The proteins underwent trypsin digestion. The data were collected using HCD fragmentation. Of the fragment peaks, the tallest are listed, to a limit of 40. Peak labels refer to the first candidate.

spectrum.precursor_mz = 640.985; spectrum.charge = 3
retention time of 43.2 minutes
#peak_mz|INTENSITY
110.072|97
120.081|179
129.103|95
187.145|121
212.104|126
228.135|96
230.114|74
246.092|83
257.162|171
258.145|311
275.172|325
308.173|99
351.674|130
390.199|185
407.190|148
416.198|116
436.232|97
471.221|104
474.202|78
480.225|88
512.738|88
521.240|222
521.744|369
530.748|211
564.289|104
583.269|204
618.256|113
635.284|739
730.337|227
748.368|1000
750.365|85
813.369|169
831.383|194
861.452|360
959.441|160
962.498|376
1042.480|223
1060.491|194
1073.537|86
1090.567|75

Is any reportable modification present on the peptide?
Yes, it is modified: oxidation on M5.

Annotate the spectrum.
m/z 110.072: imm. H
m/z 120.081: imm. F
m/z 129.103: y1-18
m/z 212.104: int(TQ-18)
m/z 228.135: int(LN)
m/z 230.114: int(TQ)
m/z 246.092: int(NM)
m/z 257.162: y2-18
m/z 258.145: y2-17
m/z 275.172: y2
m/z 308.173: b3
m/z 390.199: y3
m/z 407.190: b7-18^2
m/z 416.198: b7^2
m/z 436.232: b4
m/z 471.221: b8-18^2
m/z 474.202: int(LNMD)
m/z 480.225: b8^2
m/z 521.240: y4
m/z 521.744: b9-18^2
m/z 530.748: b9^2
m/z 583.269: b5
m/z 618.256: y5-17
m/z 635.284: y5
m/z 730.337: b6
m/z 748.368: y6
m/z 813.369: b7-18
m/z 831.383: b7
m/z 861.452: y7
m/z 959.441: b8
m/z 962.498: y8
m/z 1042.480: b9-18
m/z 1060.491: b9
m/z 1073.537: y9-17
m/z 1090.567: y9

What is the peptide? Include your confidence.
VAHQM[Oxidation]FTQTLLNMDQK
Match probability: 0.99

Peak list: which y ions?
y2, y3, y4, y5, y6, y7, y8 and y9.

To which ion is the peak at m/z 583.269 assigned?
mz=583.269; ion=b5; description=the first 5 residues (VAHQM), charge 1+